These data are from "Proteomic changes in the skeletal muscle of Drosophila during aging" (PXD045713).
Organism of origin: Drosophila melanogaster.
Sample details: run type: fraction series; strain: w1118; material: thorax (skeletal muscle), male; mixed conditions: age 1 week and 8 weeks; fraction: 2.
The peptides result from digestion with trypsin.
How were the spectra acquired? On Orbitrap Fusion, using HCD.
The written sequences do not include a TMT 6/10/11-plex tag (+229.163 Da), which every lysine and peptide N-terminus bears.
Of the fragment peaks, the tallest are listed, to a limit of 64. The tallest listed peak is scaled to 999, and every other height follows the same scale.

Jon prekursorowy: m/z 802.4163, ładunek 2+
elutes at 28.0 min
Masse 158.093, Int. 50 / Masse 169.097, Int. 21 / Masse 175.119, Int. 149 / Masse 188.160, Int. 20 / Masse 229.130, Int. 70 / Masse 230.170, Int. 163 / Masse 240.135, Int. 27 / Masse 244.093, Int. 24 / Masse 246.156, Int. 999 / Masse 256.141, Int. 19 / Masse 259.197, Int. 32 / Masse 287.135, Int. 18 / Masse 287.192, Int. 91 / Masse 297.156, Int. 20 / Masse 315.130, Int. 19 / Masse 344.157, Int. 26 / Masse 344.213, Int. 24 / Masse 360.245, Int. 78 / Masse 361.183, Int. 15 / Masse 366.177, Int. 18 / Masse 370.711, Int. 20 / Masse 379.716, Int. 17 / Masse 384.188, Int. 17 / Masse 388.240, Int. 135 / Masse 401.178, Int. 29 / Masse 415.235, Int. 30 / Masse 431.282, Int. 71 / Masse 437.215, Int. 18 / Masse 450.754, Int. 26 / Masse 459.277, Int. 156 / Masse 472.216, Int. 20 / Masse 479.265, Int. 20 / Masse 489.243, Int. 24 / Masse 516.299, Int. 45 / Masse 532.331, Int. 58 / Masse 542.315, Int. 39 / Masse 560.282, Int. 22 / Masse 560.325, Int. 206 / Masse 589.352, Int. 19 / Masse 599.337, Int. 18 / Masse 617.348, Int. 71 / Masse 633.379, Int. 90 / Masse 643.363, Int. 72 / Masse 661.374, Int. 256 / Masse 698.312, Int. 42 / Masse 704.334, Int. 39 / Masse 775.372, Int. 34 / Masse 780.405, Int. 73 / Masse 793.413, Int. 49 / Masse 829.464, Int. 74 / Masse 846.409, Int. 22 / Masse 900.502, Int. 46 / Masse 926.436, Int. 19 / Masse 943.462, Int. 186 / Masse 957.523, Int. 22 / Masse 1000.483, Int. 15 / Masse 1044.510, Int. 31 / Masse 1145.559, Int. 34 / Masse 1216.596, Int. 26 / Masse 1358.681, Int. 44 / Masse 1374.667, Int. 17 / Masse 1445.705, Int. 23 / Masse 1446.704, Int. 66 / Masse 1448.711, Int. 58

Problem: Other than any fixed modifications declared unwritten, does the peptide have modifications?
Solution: No, there is none to report.

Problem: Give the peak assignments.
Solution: y1 +R (175.119); y2 +A (246.156); y3 +D (361.183); y5 +AG (489.243); y6 +A (560.282); y8 +GS (704.334); y9 +A (775.372); y10 +A (846.409); y11 +P (943.462); y12 +T (1044.510); y13 +T (1145.559); y14 +A (1216.596); b1 +G (287.192); b2 +T (388.240); b3 +A (459.277); b4 +T (560.325); b5 +T (661.374); b7 +PA (829.464); b8 +A (900.502); b9 +G (957.523); b14 (1358.681); y1-NH3 (158.093); y2-NH3 (229.130); y3-NH3 (344.157); y4-NH3 (401.178); y5-NH3 (472.216); y11-NH3 (926.436); b4-H2O (542.315); b5-H2O (643.363); a1 (259.197); a2 (360.245); a3 (431.282); a4 (532.331); a5 (633.379); precursor-H2O^2 (793.413); int. PA (169.097); int. PAA (240.135); int. AGD (244.093); int. AAGS (287.135); int. PAAG (297.156); int. AAGD (315.130); int. PAAGS (384.188); tag ion (230.170)

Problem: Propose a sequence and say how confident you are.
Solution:
1) GTATTPAAGSAAGDAR, very strong

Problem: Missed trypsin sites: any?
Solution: It has none.

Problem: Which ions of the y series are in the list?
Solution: y1, y2, y3, y5, y6, y8, y9, y10, y11, y12, y13 and y14.